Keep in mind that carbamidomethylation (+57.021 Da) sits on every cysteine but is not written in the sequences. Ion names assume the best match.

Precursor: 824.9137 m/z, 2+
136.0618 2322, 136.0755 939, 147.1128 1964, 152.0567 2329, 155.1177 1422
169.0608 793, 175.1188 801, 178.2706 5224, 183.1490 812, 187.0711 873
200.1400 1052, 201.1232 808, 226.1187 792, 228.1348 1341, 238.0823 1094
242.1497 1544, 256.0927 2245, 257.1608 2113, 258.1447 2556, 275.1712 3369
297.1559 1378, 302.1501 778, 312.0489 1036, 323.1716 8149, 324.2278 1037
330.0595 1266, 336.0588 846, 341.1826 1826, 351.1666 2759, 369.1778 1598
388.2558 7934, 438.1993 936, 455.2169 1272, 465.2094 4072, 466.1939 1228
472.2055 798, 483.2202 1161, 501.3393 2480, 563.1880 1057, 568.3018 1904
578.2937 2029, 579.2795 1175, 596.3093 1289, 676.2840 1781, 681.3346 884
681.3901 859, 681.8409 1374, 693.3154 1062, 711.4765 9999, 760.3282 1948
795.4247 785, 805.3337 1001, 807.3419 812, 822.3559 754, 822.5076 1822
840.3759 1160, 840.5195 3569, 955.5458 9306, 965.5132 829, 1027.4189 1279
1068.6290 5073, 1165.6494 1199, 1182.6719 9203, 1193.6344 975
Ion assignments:
y1 147.1128
b2-H2O 169.0608
b2 187.0711
internal IN-CO 200.1400
internal IN 228.1348
internal IQ 242.1497
b3-H3PO4 256.0927
y2-H2O 257.1608
y2-NH3 258.1447
y2 275.1712
internal PLI 324.2278
b3-H2O 336.0588
b4-H3PO4 369.1778
y3 388.2558
internal LDEP 455.2169
internal NLDE 472.2055
b5-H3PO4 483.2202
y4 501.3393
b5-H2O 563.1880
b6-H3PO4 596.3093
y6 711.4765
y7-H2O 822.5076
b8-H3PO4 840.3759
y7 840.5195
y8 955.5458
y9 1068.6290
y10-NH3 1165.6494
y10 1182.6719
Candidate sequences:
  EGS(ph)INLDEPLIIQK	0.99
PTMs: phosphorylation on S3; Formula: C69H118N17O27P; Matched intensity: 57%; Bond coverage: 10 of 13

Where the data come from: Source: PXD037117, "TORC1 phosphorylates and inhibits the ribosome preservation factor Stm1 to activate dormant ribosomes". Organisms in this study: Saccharomyces cerevisiae and Homo sapiens. Sample details: extract: phosphopeptides (Fe(III)-IMAC enrichment). Spectra from Orbitrap Fusion Lumos.